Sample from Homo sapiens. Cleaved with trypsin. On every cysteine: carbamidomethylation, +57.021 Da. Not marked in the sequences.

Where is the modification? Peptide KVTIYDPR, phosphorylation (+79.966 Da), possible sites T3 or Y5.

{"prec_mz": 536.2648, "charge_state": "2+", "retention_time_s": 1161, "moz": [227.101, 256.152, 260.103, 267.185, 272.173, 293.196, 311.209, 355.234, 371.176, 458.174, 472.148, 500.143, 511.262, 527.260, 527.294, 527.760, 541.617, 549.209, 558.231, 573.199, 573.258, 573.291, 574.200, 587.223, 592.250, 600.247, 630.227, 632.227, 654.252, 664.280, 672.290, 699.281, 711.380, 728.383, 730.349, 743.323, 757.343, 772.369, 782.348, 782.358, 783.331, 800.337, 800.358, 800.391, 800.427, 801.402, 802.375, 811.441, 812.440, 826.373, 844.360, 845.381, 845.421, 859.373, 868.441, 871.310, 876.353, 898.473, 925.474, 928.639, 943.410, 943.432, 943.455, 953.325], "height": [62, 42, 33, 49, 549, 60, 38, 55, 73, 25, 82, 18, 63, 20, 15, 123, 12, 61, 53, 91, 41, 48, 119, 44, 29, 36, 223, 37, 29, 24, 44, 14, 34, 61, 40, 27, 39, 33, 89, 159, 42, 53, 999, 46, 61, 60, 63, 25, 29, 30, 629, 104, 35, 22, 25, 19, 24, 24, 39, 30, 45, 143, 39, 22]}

Ion(s) y4 at 630.227 and y5 at 743.323: match for Y5, no match for T3. Y5 carries the modification: KVTIY[Phospho]DPR.

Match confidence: 99%
Annotated peaks: 272.17 = y2, 311.21 = b3-H2O, 472.15 = int(IY[Phospho]D), 527.26 = parent-H2O++, 527.76 = parent-NH3++, 573.20 = int(TIY[Phospho]D), 630.23 = y4, 743.32 = y5, 772.37 = a6, 782.35 = b6-H2O, 783.33 = b6-NH3, 800.36 = b6, 844.36 = y6, 943.43 = y7